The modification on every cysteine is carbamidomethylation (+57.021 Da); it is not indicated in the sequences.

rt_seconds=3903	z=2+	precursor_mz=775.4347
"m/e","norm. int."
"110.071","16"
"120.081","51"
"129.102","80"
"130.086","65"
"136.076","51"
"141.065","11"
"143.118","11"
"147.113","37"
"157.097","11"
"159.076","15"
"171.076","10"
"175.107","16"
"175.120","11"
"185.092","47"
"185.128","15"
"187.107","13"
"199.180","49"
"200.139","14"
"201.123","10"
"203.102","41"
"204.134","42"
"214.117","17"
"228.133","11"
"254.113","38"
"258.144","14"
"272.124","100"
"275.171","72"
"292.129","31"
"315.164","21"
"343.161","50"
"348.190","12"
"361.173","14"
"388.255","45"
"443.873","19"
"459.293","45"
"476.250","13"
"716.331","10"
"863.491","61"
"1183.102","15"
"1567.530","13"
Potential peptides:
  TTSAVNLGAYLALAGK (confidence 99%)
Mods: none | Chemical formula: C69H116N18O22 | Theoretical neutral mass: 1548.8512 Da | Error: +2.4 ppm | Bond coverage: 8 of 15 | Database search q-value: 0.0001 | Stretches of unproven order: S3-A4, V5-L7, G8-L11
Annotation: 147.113 y1 | 204.134 y2 | 275.171 y3 | 388.255 y4 | 459.293 y5 | 863.491 y9 | 203.102 b2 | 361.173 b4 | 129.102 y1-H2O | 130.086 y1-NH3 | 187.107 y2-NH3 | 258.144 y3-NH3 | 185.092 b2-H2O | 272.124 b3-H2O | 343.161 b4-H2O | 175.107 a2 | 141.065 SA-H2O internal | 159.076 SA internal | 185.128 LA internal | 200.139 NL-CO internal | 214.117 VN internal | 228.133 NL internal | 292.129 GAY internal | 348.190 AYL internal | 136.076 immonium Y

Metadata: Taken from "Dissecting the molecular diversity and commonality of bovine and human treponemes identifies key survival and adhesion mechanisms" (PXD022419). Conditions of this sample: material: cell pellet. The protein sample was treated with trypsin for digestion. Acquired on Q Exactive.